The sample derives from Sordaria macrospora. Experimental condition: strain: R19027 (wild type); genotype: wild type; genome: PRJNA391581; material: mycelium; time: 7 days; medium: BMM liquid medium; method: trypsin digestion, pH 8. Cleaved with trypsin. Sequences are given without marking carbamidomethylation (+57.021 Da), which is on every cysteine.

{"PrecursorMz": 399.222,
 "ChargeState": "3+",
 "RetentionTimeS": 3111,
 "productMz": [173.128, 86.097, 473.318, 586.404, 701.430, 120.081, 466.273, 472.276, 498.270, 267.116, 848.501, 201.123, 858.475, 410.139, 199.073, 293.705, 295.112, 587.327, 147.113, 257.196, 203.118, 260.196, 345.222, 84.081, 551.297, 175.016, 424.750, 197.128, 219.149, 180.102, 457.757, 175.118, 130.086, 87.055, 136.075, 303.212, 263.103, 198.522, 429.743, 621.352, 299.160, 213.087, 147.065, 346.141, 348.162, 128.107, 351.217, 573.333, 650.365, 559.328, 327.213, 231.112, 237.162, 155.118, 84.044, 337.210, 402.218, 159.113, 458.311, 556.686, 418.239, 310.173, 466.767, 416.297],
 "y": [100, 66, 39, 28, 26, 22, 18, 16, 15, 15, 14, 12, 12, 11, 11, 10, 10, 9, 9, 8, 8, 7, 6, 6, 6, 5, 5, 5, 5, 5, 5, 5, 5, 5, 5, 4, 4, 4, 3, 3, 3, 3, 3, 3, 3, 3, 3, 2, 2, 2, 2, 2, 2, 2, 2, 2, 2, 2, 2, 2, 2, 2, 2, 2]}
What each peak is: 147.113 is y1 +K, 303.212 is y2 +R, 416.297 is y3 +L, 473.318 is y4 +G, 237.162 is y4^2, 586.404 is y5 +L, 293.705 is y5^2, 701.430 is y6 +D, 351.217 is y6^2, 848.501 is y7 +F, 424.750 is y7^2, 498.270 is y8^2 +M(ox), 201.123 is b2 +SL, 348.162 is b3 +M(ox), 130.086 is y1-NH3, 466.273 is y8-CH4SO^2, 173.128 is a2, 263.103 is internal FD, 267.116 is internal M(ox)F-CO, 295.112 is internal M(ox)F, 327.213 is internal GLR, 410.139 is internal M(ox)FD, 84.081 is immonium K-NH3, 86.097 is immonium L/I, 120.081 is immonium F
Candidate: SLM(ox)FDLGLRK [99%]
Modified residues: oxidation on M3 | Elemental formula: C53H90N14O15S | Theoretical neutral mass: 1194.6431 Da | Intensity explained: 71% | Bonds covered: 8 of 9 | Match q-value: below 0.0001 | Protein match: Metallo-beta-lactamase domain-containing protein (SMACR_07719, A0A8S8ZB48) | Protein positions: 63-72 | Species: Sordaria macrospora | Precursor neutral mass: 1194.644 Da